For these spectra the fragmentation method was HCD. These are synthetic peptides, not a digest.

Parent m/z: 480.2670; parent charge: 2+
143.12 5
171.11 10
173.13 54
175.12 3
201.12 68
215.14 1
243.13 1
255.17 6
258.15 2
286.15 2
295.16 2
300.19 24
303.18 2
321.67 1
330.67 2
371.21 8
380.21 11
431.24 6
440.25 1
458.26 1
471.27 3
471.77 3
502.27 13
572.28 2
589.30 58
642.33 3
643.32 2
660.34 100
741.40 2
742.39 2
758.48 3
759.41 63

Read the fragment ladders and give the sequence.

The precursor has m/z 480.2670 and charge 2+, which gives a neutral mass of 958.519 Da.

y ladder from the C-terminus, baseline water + proton = 19.018:
y1 175.12: +156.10 = R
y2 303.18: +128.06 = Q
y3 431.24: +128.06 = Q
y4 502.27: +71.03 = A
y5 589.30: +87.03 = S
y6 660.34: +71.04 = A
y7 759.41: +99.07 = V
Remaining mass between the last y ion and MH+: 200.12 = a mass that would fit L/I + S, or T + V

b ions read from the N-terminal end; the starting point is a proton (1.007):
b2 201.12: +200.11 = a mass that would fit L/I + S, or T + V
b3 300.19: +99.07 = V
b5 458.26: +158.07 = a mass that would fit A + S, or G + T

The steps fix <200.11>VASAQQR, where a mass stands for residues that they leave open.

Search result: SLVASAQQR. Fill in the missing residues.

- SL: calculated 200.116, observed 200.11
Total: 958.520 Da calculated, 958.519 Da from the precursor.

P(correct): 99%
Assignments: y1 = 175.12, y2 = 303.18, y3 = 431.24, y4 = 502.27, y5 = 589.30, y5++ = 295.16, y6 = 660.34, y6++ = 330.67, y7 = 759.41, y7++ = 380.21, b2 = 201.12, b3 = 300.19, b5 = 458.26, y2-NH3 = 286.15, y5-NH3 = 572.28, y6-H2O = 642.33, y6-NH3 = 643.32, y6-H2O++ = 321.67, y7-H2O = 741.40, y7-H2O++ = 371.21, b5-H2O = 440.25, a2 = 173.13, p-H2O++ = 471.27, int. VA-CO = 143.12, int. VA = 171.11, int. VAS = 258.15, p-H2O++ iso1 = 471.77